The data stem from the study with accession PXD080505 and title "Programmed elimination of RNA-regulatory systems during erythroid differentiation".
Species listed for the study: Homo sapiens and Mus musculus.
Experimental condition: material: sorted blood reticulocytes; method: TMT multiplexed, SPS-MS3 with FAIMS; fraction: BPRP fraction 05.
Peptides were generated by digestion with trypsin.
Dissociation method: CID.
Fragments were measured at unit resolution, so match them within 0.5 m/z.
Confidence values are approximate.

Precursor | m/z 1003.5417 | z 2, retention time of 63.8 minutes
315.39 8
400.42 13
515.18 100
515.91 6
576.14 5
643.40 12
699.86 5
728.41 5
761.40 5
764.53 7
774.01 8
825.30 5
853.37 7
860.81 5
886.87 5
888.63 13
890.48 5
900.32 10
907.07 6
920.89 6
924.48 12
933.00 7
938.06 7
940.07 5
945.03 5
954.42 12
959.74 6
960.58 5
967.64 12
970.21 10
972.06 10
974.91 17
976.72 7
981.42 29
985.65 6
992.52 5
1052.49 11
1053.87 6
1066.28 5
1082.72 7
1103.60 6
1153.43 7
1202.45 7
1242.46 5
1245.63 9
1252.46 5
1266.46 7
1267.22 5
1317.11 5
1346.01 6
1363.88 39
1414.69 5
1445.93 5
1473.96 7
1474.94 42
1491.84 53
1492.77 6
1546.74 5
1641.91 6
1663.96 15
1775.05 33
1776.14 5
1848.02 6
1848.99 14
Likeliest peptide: [+229.1629]-IGDQPLTGAYTVTLDGR
P(correct): 0.99
Runners-up: n/a
Observed mass: 2005.069 Da | Stretches of unproven order: P5-L6, G8-A9, T11-V12, L14-D15, G16-R17
Marked peaks: 761.40 -> y7, 924.48 -> y8, 1052.49 -> y10, 1153.43 -> y11, 1363.88 -> y13, 1491.84 -> y14, 1663.96 -> y16, 400.42 -> b2, 515.18 -> b3, 643.40 -> b4, 853.37 -> b6, 954.42 -> b7, 1082.72 -> b9, 1245.63 -> b10, 1445.93 -> b12, 1546.74 -> b13, 1775.05 -> b15, 1473.96 -> y14-H2O, 1641.91 -> b14-H2O, 315.39 -> a1, 1492.77 -> y14 13C, 1776.14 -> b15 13C